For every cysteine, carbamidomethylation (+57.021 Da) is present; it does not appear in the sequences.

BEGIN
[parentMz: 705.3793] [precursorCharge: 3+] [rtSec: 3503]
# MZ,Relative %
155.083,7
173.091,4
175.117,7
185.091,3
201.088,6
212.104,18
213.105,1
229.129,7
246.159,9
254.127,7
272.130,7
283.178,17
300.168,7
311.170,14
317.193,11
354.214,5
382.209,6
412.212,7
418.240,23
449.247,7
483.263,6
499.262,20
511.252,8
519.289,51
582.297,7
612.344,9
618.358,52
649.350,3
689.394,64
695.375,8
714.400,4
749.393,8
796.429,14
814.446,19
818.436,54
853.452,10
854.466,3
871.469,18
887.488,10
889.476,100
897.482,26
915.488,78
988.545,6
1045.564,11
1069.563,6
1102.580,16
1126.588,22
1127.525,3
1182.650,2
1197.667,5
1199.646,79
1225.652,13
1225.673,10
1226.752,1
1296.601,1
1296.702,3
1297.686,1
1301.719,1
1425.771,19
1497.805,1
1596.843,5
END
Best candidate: NRLDLTTTPGGVAEAVTTAAR
How sure: confident
Elemental formula: C88H152N28O32 | Monoisotopic mass: 2113.1127 Da | Explained intensity: 85% | Cleavages seen: 16 of 20 | Order not fixed by the main ion series: N1-D4
Assignments: 889.476 y9, 1199.646 y13, 915.488 b8, 689.394 y7, 818.436 y8, 618.358 y6, 519.289 y5, 897.482 b8-H2O, 418.240 y4, 1126.588 b11, 499.262 b4, 814.446 b7, 871.469 y9-H2O, 212.104 int. PGG, 1102.580 y12, 796.429 b7-H2O, 311.170 int. PGGV, 1225.652 b12, 317.193 y3, 1045.564 y11, 612.344 b5, 246.159 y2, 695.375 b6-H2O, 511.252 int. PGGVAE, 449.247 b8-H2O(2+), 254.127 b2-NH3, 229.129 y2-NH3, 155.083 int. PG, 175.117 y1, 300.168 y3-NH3, 1069.563 b10, 988.545 y10, 382.209 int. PGGVA, 201.088 int. AE, 173.091 int. TA, 1296.702 b13

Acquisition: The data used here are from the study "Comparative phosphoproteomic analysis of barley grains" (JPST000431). The study asks how abscisic acid signalling through protein phosphorylation changes during after-ripening, when barley seed dormancy is lost. Phosphoproteomes of embryos from barley grains were compared. Proteolysis was carried out with trypsin. Which instrument? TripleTOF 5600.